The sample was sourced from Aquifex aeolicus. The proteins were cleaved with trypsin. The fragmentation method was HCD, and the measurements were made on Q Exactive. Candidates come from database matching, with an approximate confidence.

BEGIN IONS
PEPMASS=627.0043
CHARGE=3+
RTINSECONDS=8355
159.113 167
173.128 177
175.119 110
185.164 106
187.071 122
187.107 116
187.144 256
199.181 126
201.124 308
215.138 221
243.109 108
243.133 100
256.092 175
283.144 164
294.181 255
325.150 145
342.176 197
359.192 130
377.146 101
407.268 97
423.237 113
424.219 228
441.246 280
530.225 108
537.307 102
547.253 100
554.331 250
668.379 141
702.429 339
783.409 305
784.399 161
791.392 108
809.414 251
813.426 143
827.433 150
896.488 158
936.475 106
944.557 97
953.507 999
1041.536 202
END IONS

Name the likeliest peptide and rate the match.
QNVVLGESVGLDNFLFK, probability 99%

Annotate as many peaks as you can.
159.113 = internal SV-CO, 187.071 = internal GE, 187.107 = internal SV, 243.109 = b2, 294.181 = y2, 325.150 = b3-NH3, 342.176 = b3, 377.146 = internal DNF, 407.268 = y3, 423.237 = b4-H2O, 424.219 = b4-NH3, 441.246 = b4, 537.307 = b5-NH3, 554.331 = b5, 668.379 = y5, 783.409 = y6, 809.414 = b8-H2O, 827.433 = b8, 896.488 = y7, 936.475 = y8-NH3, 953.507 = y8

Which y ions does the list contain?
y2, y3, y5, y6, y7 and y8.